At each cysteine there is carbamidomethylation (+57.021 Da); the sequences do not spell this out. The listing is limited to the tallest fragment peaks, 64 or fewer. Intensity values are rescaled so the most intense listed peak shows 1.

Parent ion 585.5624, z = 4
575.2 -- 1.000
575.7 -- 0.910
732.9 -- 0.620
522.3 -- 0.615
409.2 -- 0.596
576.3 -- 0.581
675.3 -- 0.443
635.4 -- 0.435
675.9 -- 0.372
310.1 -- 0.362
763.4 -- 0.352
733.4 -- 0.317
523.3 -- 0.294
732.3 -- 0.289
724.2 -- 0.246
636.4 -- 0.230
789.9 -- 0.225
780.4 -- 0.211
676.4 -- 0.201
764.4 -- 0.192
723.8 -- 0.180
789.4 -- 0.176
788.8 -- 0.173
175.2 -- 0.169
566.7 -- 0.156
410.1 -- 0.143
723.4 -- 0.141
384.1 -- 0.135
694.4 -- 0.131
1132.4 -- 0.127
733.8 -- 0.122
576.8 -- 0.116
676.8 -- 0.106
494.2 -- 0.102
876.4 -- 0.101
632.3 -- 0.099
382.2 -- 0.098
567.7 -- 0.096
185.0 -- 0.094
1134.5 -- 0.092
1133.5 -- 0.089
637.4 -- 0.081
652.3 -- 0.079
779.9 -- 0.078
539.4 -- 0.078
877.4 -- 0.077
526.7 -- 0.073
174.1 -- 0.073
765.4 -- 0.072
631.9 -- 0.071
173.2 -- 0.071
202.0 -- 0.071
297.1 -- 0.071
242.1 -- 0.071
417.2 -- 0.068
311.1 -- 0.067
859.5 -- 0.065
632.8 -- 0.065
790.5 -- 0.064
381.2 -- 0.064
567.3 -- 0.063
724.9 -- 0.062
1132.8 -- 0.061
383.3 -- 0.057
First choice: DGHVILQLNSIPSRDFLCVR (high, 99%)
Modifications: only the fixed ones
Calculated mass: 2338.2216 Da
Error: -0.5 ppm
Share of listed intensity explained: 50%
Cleavages seen: 12 of 19
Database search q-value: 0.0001
Organism: Mus musculus
Precursor neutral mass: 2338.220 Da
Fragment matches:
ion	m/z
y1	175.2
y5	694.4
y9++	575.2
y10++	632.3
y11++	675.3
y12++	732.9
y13++	789.4
b2	173.2
b3	310.1
b4	409.2
b5	522.3
b6	635.4
b7	763.4
b7++	382.2
b8	876.4
b10++	539.4
y3-NH3	417.2
b8-NH3	859.5
y18+++ or y12-H2O++	723.4
y13-NH3++ or y13-H2O++	780.4
b4 isotope	410.1
b6 isotope	636.4
b7 isotope	764.4

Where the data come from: This sample is of Mus musculus origin. The enzyme used for digestion was trypsin. Fragment tolerance: 0.5 m/z.